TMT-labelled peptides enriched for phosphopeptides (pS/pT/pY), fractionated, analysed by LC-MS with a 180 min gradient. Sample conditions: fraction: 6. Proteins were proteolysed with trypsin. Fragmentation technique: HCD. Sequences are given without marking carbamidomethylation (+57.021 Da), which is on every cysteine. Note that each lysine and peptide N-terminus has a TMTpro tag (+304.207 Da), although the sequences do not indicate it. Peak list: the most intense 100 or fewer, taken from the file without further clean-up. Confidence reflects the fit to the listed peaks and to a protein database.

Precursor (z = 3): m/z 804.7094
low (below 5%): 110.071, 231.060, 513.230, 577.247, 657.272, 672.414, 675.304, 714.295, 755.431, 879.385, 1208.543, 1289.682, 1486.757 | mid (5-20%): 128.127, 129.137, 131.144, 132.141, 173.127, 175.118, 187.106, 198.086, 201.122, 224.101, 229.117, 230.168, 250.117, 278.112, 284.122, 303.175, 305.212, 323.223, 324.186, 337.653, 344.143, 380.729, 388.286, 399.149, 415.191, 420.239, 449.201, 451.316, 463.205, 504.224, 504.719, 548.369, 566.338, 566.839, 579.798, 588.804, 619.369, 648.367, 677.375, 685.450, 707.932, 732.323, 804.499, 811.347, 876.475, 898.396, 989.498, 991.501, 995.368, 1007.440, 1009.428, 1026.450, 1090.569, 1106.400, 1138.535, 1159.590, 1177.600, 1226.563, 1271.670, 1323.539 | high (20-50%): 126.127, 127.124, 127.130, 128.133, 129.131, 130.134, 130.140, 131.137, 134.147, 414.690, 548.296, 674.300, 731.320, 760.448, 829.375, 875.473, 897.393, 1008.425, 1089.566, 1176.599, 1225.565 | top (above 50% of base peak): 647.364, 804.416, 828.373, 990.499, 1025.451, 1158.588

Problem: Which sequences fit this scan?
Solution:
#1 DQVLDDVSIQS[Phospho]PGPNCQR (confident)

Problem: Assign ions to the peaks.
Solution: 175.118: y1; 303.175: y2; 463.205: y3; 577.247: y4; 674.300: y5; 337.653: y5++; 731.320: y6; 828.373: y7; 414.690: y7++; 995.368: y8; 1323.539: y11; 420.239: b1; 548.296: b2; 647.364: b3; 760.448: b4; 875.473: b5; 990.499: b6; 1089.566: b7; 1176.599: b8; 1289.682: b9; 657.272: y5-NH3; 714.295: y6-NH3; 811.347: y7-NH3; 897.393: y8-H3PO4; 449.201: y8-H3PO4++; 1025.451: y9-H3PO4; 1106.400: y9-NH3; 513.230: y9-H3PO4++; 1138.535: y10-H3PO4; 1225.565: y11-H3PO4; 1158.588: b8-H2O; 1271.670: b9-H2O; 1486.757: b11-H3PO4; 619.369: a3; 173.127: int(SI-CO); 187.106: int(VS); 201.122: int(SI); 229.117: int(LD); 231.060: int(DD); 344.143: int(LDD); 305.212: whole tag; 126.127: tag reporter; 127.124: tag reporter; 127.130: tag reporter; 128.127: tag reporter; 128.133: tag reporter; 129.131: tag reporter; 129.137: tag reporter; 130.134: tag reporter; 130.140: tag reporter; 131.137: tag reporter; 131.144: tag reporter; 132.141: tag reporter; 134.147: tag reporter; 415.191: y7++ M+1; 648.367: b3 M+1; 675.304: y5 M+1; 732.323: y6 M+1; 829.375: y7 M+1; 876.475: b5 M+1; 898.396: y8-H3PO4 M+1; 991.501: b6 M+1; 1026.450: y9-H3PO4 M+1; 1090.569: b7 M+1; 1159.590: b8-H2O M+1; 1177.600: b8 M+1; 1226.563: y11-H3PO4 M+1

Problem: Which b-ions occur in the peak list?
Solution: b1, b2, b3, b4, b5, b6, b7, b8 and b9.